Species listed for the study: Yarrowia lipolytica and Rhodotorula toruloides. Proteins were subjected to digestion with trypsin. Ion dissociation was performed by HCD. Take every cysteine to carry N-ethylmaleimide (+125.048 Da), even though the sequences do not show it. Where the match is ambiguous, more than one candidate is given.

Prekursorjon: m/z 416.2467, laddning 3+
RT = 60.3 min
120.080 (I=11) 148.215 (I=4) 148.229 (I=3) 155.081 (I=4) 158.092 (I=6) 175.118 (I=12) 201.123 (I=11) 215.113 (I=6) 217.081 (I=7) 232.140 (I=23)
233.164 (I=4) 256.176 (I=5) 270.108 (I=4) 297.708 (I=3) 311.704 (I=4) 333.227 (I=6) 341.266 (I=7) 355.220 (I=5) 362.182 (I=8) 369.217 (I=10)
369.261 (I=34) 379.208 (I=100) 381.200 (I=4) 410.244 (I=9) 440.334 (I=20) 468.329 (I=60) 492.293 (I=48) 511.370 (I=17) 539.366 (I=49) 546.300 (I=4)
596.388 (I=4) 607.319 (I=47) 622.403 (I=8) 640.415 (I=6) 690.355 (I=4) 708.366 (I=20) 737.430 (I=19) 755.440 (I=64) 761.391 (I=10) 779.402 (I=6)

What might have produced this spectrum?
RVLVATDIFGR
Match probability: 0.99
Alternative assignments: none

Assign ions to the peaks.
y3+ (379.208) | b7+ (755.440) | b4+ (468.329) | b5+ (539.366) | y4+ (492.293) | y5+ (607.319) | b3+ (369.261) | y2+ (232.140) | y6+ (708.366) | a4+ (440.334) | b7-H2O+ (737.430) | a5+ (511.370) | y1+ (175.118) | b2-NH3++ (120.080) | b7-H2O++ (369.217) | y7-H2O+ (761.391) | parent-H2O+++ (410.244) | y3-NH3+ (362.182) | b6-H2O+ (622.403) | internal TD (217.081) | a3+ (341.266) | y7+ (779.402) | y1-NH3+ (158.092) | y2-NH3+ (215.113) | b6+ (640.415) | b2+ (256.176) | y6-H2O+ (690.355) | y7-H2O++ (381.200) | b6-H2O++ (311.704)

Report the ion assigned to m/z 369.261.
The annotation at m/z 369.261 is b3+, which stands for the first 3 residues (RVL), charge 1+.

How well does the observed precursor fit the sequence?
Taking 416.2471 as the calculated m/z, the error equals -0.9 ppm.

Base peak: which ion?
m/z 379.208: y3+, the last 3 residues (FGR), charge 1+.

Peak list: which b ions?
b2, b3, b4, b5, b6 and b7.